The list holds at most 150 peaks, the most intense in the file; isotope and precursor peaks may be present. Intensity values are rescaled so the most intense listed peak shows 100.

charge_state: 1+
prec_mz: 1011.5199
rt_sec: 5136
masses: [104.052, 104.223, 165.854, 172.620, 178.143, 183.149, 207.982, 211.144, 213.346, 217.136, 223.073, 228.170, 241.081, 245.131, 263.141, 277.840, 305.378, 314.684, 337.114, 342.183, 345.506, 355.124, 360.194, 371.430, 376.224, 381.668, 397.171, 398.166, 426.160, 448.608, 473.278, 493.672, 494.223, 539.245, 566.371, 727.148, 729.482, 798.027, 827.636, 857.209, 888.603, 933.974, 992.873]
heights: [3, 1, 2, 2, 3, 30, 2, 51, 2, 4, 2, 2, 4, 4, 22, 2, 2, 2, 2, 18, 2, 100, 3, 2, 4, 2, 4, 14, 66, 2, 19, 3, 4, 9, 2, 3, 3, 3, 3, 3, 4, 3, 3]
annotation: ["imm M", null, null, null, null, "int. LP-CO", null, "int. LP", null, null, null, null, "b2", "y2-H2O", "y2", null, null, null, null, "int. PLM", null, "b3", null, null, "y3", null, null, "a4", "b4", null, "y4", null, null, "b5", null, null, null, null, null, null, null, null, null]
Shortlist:
1. [-17.0265]-QENALPLML (very strong)
Modifications: cyclisation to pyroglutamate on the N-terminus
Chemical formula: C45H74N10O14S
Calculated monoisotopic mass: 1010.5107 Da
Error: +1.9 ppm
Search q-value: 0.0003
Stretches of unproven order: Q1-E2, M8-L9

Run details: Sampled organism(s): Homo sapiens. Conditions of this sample: strain: C8166; material: T cell line cells; treatment: HIV-1 IIIB infection; extract: HLA class I-bound peptides (W6/32 immunoprecipitation). The samples were not digested with a protease. Instrument used: Orbitrap Fusion Lumos.